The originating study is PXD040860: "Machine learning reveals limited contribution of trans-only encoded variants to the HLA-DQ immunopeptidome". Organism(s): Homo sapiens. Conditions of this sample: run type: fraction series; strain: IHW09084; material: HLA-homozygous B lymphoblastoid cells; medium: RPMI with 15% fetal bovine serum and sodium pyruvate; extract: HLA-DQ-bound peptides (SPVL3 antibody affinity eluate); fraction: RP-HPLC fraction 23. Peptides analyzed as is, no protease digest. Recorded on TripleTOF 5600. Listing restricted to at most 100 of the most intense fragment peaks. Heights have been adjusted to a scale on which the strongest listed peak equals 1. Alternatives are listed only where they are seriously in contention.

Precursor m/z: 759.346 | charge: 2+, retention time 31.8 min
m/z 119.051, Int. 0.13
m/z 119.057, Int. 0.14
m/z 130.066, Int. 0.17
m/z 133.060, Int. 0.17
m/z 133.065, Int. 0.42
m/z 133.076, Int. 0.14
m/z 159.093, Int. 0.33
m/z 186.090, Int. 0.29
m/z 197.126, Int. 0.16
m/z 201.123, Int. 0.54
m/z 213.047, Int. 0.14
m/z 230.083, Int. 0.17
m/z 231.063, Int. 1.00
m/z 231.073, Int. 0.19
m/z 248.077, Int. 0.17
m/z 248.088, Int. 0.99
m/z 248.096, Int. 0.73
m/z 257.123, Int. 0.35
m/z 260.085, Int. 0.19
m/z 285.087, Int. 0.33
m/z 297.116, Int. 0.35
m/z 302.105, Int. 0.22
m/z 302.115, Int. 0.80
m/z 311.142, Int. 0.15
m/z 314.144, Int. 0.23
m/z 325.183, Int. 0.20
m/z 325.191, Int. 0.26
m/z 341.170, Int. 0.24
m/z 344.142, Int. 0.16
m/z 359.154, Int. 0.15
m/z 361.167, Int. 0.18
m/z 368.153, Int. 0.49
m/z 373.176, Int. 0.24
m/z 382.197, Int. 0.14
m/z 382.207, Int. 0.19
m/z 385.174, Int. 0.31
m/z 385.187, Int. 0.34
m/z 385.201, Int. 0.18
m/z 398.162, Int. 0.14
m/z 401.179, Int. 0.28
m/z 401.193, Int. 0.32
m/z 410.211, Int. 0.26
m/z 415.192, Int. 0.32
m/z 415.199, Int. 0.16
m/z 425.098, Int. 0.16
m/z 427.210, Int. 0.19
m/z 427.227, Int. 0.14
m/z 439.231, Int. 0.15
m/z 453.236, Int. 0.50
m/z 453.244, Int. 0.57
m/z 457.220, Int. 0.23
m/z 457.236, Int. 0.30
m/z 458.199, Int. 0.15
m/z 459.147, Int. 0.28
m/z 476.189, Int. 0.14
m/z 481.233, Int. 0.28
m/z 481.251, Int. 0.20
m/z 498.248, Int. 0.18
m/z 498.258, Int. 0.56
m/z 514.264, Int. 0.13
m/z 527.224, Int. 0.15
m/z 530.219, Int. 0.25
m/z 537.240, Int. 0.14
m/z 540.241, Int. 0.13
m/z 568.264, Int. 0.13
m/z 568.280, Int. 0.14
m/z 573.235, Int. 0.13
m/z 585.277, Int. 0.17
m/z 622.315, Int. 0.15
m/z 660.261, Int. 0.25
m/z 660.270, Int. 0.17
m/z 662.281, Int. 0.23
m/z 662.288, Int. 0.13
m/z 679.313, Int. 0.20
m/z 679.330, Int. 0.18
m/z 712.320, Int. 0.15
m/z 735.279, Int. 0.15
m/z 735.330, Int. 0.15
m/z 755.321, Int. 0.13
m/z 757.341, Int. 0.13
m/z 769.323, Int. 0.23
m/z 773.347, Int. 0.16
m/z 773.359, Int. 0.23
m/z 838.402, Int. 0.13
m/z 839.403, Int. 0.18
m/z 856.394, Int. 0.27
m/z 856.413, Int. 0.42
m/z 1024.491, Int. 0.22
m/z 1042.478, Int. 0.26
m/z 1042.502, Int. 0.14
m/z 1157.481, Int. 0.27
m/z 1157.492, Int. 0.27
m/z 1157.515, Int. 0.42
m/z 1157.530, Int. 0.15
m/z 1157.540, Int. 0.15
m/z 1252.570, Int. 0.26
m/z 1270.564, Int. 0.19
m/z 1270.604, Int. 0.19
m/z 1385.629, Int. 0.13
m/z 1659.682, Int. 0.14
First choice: GAANALSGDVWDIDN
Conf.: 99%
Molecular formula: C64H96N18O25
Calculated monoisotopic mass: 1516.6794 Da
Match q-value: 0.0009
Ions assigned:
y1	133.060
Imm-W	159.093
y2-NH3	231.063
y2	248.088
int(AAN)	257.123
int(SGD)	260.085
b4-NH3	297.116
b4	314.144
y3-NH3	344.142
int(SGDV)	359.154
y3	361.167
b5-NH3	368.153
b5	385.187
int(DVW)	401.179
int(WDI)	415.199
int(GDVW)	458.199
b6-NH3	481.233
b6	498.258
int(VWDI)	514.264
int(WDID)	530.219
b7-NH3	568.280
y5	662.281
b9	757.341
b10-H2O	838.402
b10-NH3	839.403
b10	856.413
b11-H2O	1024.491
b11	1042.502
b12	1157.515
b13	1270.604
b14	1385.629